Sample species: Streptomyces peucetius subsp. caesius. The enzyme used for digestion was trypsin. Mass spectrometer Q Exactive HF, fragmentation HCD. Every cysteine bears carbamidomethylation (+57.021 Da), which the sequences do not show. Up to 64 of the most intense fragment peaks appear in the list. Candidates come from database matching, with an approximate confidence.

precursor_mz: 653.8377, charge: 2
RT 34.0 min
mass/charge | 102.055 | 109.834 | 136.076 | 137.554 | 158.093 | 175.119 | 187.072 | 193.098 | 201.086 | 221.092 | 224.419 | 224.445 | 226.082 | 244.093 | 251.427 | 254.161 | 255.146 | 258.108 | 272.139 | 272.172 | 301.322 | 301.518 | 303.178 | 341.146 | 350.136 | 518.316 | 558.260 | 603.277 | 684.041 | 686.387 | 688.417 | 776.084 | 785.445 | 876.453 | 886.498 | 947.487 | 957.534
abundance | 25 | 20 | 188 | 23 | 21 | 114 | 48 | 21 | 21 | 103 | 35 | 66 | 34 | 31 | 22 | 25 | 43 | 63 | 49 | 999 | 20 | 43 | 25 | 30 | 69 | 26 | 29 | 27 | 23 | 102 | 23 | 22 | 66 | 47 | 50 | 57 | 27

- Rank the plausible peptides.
  YGEATVTVVDPR
How sure: 99%

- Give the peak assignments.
  102.055 imm E, 136.076 imm Y, 158.093 y1-NH3, 175.119 y1, 187.072 int. GE, 193.098 a2, 201.086 int. EA, 221.092 b2, 254.161 y2-H2O, 255.146 y2-NH3, 258.108 int. GEA, 272.172 y2, 350.136 b3, 603.277 b6-H2O, 686.387 y6, 785.445 y7, 886.498 y8, 957.534 y9

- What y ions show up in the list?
  y1, y2, y6, y7, y8 and y9.